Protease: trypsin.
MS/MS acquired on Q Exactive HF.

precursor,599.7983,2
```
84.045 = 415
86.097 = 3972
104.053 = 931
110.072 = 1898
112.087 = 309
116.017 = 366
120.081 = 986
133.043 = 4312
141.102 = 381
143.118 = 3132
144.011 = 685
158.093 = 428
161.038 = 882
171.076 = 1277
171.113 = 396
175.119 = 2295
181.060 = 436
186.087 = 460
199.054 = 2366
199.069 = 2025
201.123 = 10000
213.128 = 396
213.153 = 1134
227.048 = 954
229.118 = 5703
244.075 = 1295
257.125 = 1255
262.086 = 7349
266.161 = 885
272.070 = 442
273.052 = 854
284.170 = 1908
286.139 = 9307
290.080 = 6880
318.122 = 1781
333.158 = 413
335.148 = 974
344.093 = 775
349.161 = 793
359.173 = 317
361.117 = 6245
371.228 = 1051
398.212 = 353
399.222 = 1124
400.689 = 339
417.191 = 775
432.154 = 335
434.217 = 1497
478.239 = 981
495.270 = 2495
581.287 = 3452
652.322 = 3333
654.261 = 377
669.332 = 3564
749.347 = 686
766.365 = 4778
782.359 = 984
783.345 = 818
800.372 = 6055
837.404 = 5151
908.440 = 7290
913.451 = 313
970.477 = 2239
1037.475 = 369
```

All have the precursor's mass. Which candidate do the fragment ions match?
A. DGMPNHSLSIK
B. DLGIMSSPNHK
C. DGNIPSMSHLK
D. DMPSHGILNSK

B, which is DLGIMSSPNHK.

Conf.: high, 99%
Matched peaks: 284.170 is y2; 398.212 is y3; 495.270 is y4; 669.332 is y6; 800.372 is y7; 400.689 is y7^2; 913.451 is y8; 970.477 is y9; 229.118 is b2; 286.139 is b3; 399.222 is b4; 266.161 is y2-H2O; 478.239 is y4-NH3; 782.359 is y7-H2O; 783.345 is y7-NH3; 201.123 is a2; 371.228 is a4; 349.161 is internal PNH; 86.097 is imm. L/I; 104.053 is imm. M; 110.072 is imm. H
Likely co-fragmented peptide: C(+57.02)EAANAFVC(+57.02)R (2+, m/z 599.26): 175.119 is y1; 290.080 is b2; 335.148 is y2; 361.117 is b3; 432.154 is b4; 434.217 is y3; 581.287 is y4; 652.322 is y5; 766.365 is y6; 837.404 is y7; 908.440 is y8